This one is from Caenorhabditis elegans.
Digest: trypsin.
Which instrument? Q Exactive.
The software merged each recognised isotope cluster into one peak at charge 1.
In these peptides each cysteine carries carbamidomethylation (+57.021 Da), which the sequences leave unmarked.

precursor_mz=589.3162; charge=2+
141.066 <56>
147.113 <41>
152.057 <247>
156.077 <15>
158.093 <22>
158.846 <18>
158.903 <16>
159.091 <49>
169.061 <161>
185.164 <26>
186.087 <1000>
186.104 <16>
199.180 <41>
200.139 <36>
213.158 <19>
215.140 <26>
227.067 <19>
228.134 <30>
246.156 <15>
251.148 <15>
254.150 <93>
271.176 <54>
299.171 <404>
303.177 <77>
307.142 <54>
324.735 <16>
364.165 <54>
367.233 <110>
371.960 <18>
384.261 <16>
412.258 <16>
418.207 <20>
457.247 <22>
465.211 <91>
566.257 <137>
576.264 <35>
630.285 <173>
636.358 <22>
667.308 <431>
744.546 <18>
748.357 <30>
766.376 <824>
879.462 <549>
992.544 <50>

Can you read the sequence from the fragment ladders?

The precursor ion (m/z 589.3162, charge 2+) has a neutral mass of 1176.618 Da.

Beginning at water plus a proton (19.018), read the y ions from the C-terminus:
y1 147.113: +128.095 = K
y2 307.142: +160.029 = C(+57.02)
y3 364.165: +57.023 = G
y4 465.211: +101.046 = T
y5 566.257: +101.046 = T
y6 667.308: +101.051 = T
y7 766.376: +99.068 = V
y8 879.462: +113.086 = L/I
y9 992.544: +113.082 = L/I
Last y ion to MH+: 185.08 = maybe A + N, or G + Q; order not shown

Reading the b ions from the N-terminus, with a proton (1.007) as the start:
b2 186.087: +185.080 = maybe A + N, or G + Q; order not shown
b3 299.171: +113.084 = L/I
b4 412.258: +113.087 = L/I

What the steps support is <185.080>LLVTTTGCK; they leave the rest open. Any L could be I.

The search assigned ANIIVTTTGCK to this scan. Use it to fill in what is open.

Gap 185.080 -> AN (185.080)
Its calculated mass is 1176.617 Da, and the precursor gives 1176.618.

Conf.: 0.99
Peak annotations:
m/z 186.087: b2
m/z 766.376: y7
m/z 879.462: y8
m/z 667.308: y6
m/z 299.171: b3
m/z 169.061: b2-NH3
m/z 566.257: y5
m/z 465.211: y4
m/z 364.165: y3
m/z 271.176: a3
m/z 307.142: y2
m/z 992.544: y9
m/z 147.113: y1
m/z 200.139: int. NI-CO
m/z 228.134: int. NI
m/z 185.164: int. IV-CO
m/z 158.093: a2
m/z 213.158: int. IV
m/z 384.261: a4
m/z 412.258: b4